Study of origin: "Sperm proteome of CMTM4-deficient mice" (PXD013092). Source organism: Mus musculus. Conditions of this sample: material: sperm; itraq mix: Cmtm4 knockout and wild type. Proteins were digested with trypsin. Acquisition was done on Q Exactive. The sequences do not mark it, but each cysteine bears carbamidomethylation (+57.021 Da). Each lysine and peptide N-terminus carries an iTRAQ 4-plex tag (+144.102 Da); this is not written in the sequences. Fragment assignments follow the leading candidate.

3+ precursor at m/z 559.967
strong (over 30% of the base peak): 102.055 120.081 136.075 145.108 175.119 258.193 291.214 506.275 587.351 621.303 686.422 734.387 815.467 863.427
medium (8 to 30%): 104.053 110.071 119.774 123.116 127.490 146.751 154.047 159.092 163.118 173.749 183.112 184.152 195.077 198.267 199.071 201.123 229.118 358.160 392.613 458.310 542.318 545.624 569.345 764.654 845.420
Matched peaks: imm E (102.055), imm M (104.053), cleaved tag (145.108), y1 (175.119), internal-LS-H2O (183.112), internal-LS (201.123), internal-EV (229.118), b1 (258.193), internal-EVE (358.160), b3 (458.310), y4 (506.275), b4-H2O (569.345), b4 (587.351), y5 (621.303), b5 (686.422), y6 (734.387), b6 (815.467), y7-H2O (845.420), y7 (863.427)
Candidates, best first: {"LLSEVEELN(+0.98)MSLR": "99%"}
Theoretical neutral mass: 1676.8777 Da; Share of listed intensity explained: 64%; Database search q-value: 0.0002; Protein match: Tektin-4 (Tekt4, Q149S1); Observed mass: 1676.879 Da